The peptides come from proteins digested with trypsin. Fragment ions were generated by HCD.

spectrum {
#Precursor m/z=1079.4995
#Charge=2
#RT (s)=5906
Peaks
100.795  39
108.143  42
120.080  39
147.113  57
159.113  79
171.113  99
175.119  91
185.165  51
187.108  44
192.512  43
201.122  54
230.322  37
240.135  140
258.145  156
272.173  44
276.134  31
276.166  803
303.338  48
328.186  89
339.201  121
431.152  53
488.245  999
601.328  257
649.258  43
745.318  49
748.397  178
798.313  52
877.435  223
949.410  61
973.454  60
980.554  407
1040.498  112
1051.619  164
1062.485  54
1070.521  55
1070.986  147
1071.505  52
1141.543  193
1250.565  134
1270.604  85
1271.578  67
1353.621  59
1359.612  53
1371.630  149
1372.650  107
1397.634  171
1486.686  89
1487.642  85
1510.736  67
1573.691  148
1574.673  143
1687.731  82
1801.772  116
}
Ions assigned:
  175.119 y1 +R
  276.166 y2 +T
  488.245 y4 +PD
  601.328 y5 +L
  748.397 y6 +F
  877.435 y7 +E
  1040.498 y8 +Y
  1141.543 y9 +T
  1270.604 y10 +E
  1371.630 y11 +T
  1486.686 y12 +D
  1573.691 y13 +S
  1687.731 y14 +N
  1801.772 y15 +N
  171.113 b2 +GI
  258.145 b3 +S
  1353.621 y11-H2O
  240.135 b3-H2O
  339.201 b4-H2O
  1070.986 parent-NH3++
  159.113 int(SV-CO)
  187.108 int(SV)
  201.122 int(IS)
  431.152 int(NNSD)
  120.080 F immonium
Peptide call: GISVNNSDTETYEFLPDTR
Match confidence: 0.99
PTMs: none
Error: -0.8 ppm
Cleavages seen: 16 of 18
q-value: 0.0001
Residues the ladder does not order: G1-I2, P16-D17